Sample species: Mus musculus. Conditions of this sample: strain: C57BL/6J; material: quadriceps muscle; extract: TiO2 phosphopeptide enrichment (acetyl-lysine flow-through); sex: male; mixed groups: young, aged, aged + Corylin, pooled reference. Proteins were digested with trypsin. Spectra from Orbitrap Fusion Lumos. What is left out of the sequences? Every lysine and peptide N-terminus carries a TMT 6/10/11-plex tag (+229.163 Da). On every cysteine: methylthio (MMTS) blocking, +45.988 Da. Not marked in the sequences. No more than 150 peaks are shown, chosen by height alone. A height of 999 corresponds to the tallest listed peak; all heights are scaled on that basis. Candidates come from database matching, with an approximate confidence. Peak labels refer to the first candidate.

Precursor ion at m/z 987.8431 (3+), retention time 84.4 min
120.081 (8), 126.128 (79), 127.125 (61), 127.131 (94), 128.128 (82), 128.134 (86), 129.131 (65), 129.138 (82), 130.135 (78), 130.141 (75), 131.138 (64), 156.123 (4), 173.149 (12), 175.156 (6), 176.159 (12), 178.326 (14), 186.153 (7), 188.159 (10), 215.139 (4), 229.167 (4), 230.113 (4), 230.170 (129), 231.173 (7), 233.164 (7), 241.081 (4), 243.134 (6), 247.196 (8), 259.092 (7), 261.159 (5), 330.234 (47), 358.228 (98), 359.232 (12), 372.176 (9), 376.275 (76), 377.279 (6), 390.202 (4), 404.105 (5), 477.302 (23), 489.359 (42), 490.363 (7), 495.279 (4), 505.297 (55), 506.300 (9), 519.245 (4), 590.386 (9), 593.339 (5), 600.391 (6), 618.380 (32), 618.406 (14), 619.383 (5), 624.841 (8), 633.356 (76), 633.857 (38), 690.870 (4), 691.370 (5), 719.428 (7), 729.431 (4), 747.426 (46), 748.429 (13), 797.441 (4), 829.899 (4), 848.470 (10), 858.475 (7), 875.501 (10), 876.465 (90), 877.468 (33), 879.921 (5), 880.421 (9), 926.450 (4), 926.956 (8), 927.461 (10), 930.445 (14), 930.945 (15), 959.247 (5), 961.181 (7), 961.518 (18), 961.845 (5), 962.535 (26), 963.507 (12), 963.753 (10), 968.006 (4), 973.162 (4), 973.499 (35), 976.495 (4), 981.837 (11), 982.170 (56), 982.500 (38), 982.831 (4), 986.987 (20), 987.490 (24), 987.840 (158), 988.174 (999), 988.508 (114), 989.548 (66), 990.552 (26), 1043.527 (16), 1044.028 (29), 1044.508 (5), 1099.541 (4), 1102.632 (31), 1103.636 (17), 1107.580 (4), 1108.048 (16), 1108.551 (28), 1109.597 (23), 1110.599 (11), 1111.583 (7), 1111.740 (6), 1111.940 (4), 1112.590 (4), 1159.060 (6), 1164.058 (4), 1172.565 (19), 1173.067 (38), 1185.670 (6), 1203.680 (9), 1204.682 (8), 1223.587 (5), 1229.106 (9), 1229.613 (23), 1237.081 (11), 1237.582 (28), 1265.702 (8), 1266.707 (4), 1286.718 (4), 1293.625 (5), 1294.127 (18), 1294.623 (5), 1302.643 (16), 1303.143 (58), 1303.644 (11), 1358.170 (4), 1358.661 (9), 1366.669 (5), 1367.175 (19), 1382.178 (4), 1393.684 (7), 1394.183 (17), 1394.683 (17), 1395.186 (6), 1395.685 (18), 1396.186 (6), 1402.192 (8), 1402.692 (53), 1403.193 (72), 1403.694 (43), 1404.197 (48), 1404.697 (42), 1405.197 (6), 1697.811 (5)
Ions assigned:
376.275 y(1)+ +K
489.359 y(2)+ +I
618.406 y(3)+ +E
875.501 y(5)+ +QE
962.535 y(6)+ +S
1109.597 y(7)+ +F
1265.702 y(8)+ +R
633.356 y(8)++
690.870 y(9)++ +D
879.921 y(12)++ +TQC
930.445 y(13)++ +T
1043.527 y(15)++ +LL
1229.106 y(18)++ +LEE
1302.643 y(19)++ +F
358.228 b(1)+ +Q
505.297 b(2)+ +F
618.380 b(3)+ +L
747.426 b(4)+ +E
876.465 b(5)+ +E
989.548 b(6)+ +L
1102.632 b(7)+ +L
1203.680 b(8)+ +T
926.956 b(13)++
1108.048 b(16)++ +FSQ
1172.565 b(17)++ +E
1237.081 b(18)++ +E
1293.625 b(19)++ +I
600.391 y(3)-H2O+
729.431 y(4)-H2O+
858.475 y(5)-NH3+
624.841 y(8)-NH3++
1294.127 y(19)-NH3++
1185.670 b(8)-H2O+
1286.718 b(9)-H2O+
1164.058 b(17)-NH3++
330.234 a(1)+
477.302 a(2)+
590.386 a(3)+
719.428 a(4)+
848.470 a(5)+
981.837 precursor-H2O+++
982.170 precursor-NH3+++
987.840 precursor+++
215.139 internal LT
230.113 internal TQ
233.164 internal FL-CO
241.081 internal EE-H2O
243.134 internal LE
259.092 internal EE
261.159 internal FL
372.176 internal LEE
390.202 internal FLE
519.245 internal FLEE
120.081 imm(F)
230.170 tag ion
126.128 tag reporter
127.125 tag reporter
127.131 tag reporter
128.128 tag reporter
128.134 tag reporter
129.131 tag reporter
129.138 tag reporter
130.135 tag reporter
130.141 tag reporter
131.138 tag reporter
231.173 tag ion isotope
359.232 b(1)+ isotope
377.279 y(1)+ isotope
490.363 y(2)+ isotope
506.300 b(2)+ isotope
619.383 b(3)+ isotope
633.857 y(8)++ isotope
691.370 y(9)++ isotope
748.429 b(4)+ isotope
877.468 b(5)+ isotope
880.421 y(12)++ isotope
927.461 b(13)++ isotope
930.945 y(13)++ isotope
982.500 precursor-NH3+++ isotope
982.831 precursor-NH3+++ 2nd isotope
990.552 b(6)+ isotope
1044.028 y(15)++ isotope
1103.636 b(7)+ isotope
1108.551 b(16)++ isotope
1110.599 y(7)+ isotope
1173.067 b(17)++ isotope
1204.682 b(8)+ isotope
1229.613 y(18)++ isotope
1237.582 b(18)++ isotope
1266.707 y(8)+ isotope
1294.623 y(19)-NH3++ isotope
Leading candidate: QFLEELLTTQCDRFSQEEIK, firm, 99%
Monoisotopic mass: 2960.5029 Da
Mass error: +1.5 ppm
Matched intensity: 58%
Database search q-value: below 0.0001
Measured neutral mass: 2960.507 Da